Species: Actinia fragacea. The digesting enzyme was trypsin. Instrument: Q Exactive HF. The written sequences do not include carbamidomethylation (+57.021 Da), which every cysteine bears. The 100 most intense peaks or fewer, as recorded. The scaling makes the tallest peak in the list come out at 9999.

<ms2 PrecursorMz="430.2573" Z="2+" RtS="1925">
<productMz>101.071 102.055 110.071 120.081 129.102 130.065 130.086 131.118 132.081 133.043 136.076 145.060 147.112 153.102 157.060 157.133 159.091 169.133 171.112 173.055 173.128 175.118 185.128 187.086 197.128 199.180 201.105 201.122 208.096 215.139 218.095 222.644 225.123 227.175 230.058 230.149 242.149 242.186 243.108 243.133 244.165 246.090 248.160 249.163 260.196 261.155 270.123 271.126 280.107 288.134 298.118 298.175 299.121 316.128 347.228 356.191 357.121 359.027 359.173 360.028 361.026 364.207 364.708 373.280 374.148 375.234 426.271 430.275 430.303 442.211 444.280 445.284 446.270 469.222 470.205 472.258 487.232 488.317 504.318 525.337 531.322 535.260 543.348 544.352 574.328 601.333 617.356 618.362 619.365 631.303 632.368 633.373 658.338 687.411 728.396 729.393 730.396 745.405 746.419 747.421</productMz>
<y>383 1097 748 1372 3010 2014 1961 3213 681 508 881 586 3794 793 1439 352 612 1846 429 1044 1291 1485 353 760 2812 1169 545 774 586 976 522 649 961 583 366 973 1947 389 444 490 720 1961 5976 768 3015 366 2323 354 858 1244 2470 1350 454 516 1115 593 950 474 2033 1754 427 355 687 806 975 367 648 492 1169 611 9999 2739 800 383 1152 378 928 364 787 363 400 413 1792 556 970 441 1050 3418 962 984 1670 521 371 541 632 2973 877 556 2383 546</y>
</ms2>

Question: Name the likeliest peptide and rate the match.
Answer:
- LQNMIIK | 99%

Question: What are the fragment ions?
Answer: 101.07 [Imm-Q] | 129.10 [y1-18] | 130.09 [y1-17] | 147.11 [y1] | 225.12 [b2-17] | 242.15 [b2] | 242.19 [y2-18] | 260.20 [y2] | 356.19 [b3] | 359.17 [int NMI] | 373.28 [y3] | 374.15 [int QNM] | 469.22 [b4-18] | 470.21 [b4-17] | 472.26 [int NMII] | 487.23 [b4] | 504.32 [y4] | 601.33 [y5-17] | 618.36 [y5] | 619.37 [y5 isotope] | 729.39 [y6-17] | 730.40 [y6-17 isotope] | 746.42 [y6] | 747.42 [y6 isotope]

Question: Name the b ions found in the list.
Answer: b2, b3 and b4.

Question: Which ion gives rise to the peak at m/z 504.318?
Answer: For m/z 504.318, the assignment is y4: the last 4 residues (MIIK), charge 1+.